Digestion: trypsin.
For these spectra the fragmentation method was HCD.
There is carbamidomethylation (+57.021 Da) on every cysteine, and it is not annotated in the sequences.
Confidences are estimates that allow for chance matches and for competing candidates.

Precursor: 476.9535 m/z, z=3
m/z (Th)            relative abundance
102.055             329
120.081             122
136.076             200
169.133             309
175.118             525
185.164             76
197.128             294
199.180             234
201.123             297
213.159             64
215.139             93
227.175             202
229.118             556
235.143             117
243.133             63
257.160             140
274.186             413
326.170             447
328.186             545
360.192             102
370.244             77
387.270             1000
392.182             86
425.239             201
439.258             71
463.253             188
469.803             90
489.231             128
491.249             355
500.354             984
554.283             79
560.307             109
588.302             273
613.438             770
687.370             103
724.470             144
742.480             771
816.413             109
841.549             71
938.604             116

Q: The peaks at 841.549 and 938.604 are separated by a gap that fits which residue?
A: For a gap of 97.055, the match is proline (P), with residue mass 97.053.

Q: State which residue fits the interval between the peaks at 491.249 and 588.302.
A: The residue mass of proline (P) is 97.053, which matches the gap of 97.053.

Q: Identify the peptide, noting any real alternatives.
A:
* VEVYPVELLLVR [very strong]

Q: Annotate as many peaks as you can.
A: y1 +R = 175.118 | y2 +V = 274.186 | y3 +L = 387.270 | y4 +L = 500.354 | y5 +L = 613.438 | y6 +E = 742.480 | y7 +V = 841.549 | y8 +P = 938.604 | y8^2 = 469.803 | b2 +VE = 229.118 | b3 +V = 328.186 | b4 +Y = 491.249 | b5 +P = 588.302 | b6 +V = 687.370 | b7 +E = 816.413 | y2-NH3 = 257.160 | y3-NH3 = 370.244 | y6-H2O = 724.470 | a2 = 201.123 | a4 = 463.253 | a5 = 560.307 | int PV-CO = 169.133 | int LV-CO = 185.164 | int PV = 197.128 | int LL-CO = 199.180 | int LV = 213.159 | int EL-CO = 215.139 | int LL = 227.175 | int EL = 243.133 | int PVE = 326.170 | int VYP = 360.192 | int EVY = 392.182 | int EVYP = 489.231 | immonium E = 102.055 | immonium Y = 136.076

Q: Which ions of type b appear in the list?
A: b2, b3, b4, b5, b6 and b7.

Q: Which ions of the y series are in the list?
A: y1, y2, y3, y4, y5, y6, y7 and y8.

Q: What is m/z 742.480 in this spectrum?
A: For m/z 742.480, the assignment is y6: the last 6 residues (ELLLVR), charge 1+.